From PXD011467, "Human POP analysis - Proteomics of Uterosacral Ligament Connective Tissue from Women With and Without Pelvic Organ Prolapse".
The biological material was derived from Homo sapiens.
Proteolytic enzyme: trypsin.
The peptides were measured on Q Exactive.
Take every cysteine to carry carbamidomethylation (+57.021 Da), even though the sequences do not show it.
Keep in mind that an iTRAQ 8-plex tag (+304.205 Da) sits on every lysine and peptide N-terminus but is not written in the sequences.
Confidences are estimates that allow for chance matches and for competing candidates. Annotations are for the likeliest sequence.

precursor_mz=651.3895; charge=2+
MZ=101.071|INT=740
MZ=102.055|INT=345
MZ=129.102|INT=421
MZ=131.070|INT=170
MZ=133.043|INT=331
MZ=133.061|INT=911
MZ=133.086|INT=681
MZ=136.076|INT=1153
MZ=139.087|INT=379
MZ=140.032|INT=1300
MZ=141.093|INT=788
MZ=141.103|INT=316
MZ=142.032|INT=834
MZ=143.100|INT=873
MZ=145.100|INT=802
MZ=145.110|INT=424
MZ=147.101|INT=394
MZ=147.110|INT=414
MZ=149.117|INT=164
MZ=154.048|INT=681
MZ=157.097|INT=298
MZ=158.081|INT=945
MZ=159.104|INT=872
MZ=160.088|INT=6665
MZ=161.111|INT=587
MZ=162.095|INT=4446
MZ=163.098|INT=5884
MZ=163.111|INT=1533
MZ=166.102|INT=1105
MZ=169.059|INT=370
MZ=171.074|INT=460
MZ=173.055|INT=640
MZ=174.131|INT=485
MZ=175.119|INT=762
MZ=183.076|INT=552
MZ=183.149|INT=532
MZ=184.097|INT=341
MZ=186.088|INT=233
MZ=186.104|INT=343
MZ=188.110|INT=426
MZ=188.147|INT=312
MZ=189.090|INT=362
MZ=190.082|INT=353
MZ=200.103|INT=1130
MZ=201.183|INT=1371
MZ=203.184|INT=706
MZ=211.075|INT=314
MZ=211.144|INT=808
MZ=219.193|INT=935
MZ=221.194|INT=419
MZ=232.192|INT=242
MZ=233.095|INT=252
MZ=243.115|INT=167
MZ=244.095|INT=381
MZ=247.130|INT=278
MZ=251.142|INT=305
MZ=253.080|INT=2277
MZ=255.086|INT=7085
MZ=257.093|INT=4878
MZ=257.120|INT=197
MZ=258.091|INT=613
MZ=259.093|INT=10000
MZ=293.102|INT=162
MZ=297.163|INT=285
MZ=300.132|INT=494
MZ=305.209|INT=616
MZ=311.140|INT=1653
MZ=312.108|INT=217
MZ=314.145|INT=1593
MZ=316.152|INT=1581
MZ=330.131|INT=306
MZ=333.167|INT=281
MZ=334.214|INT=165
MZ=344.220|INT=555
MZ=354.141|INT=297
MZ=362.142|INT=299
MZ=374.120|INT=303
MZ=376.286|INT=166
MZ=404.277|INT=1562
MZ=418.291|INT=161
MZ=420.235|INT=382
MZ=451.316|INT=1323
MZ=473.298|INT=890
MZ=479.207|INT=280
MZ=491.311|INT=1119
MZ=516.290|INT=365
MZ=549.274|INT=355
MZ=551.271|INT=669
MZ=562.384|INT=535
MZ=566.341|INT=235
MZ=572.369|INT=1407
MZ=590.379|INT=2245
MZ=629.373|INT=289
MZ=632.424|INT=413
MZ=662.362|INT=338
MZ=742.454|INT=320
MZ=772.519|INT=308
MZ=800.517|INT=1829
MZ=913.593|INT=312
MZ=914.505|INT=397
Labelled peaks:
133.061,y1 +N
190.082,y2 +G
404.277,b1 +V
491.311,b2 +S
590.379,b3 +V
800.517,b5 +PL
913.593,b6 +I
173.055,y2-NH3
300.132,y3-H2O
473.298,b2-H2O
572.369,b3-H2O
376.286,a1
562.384,a3
772.519,a5
101.071,imm Q
Best candidate: VSVPLIAQGN
Confidence in the match: 75%
Could also be: other (prob. 25%)
Observed mass: 1300.764 Da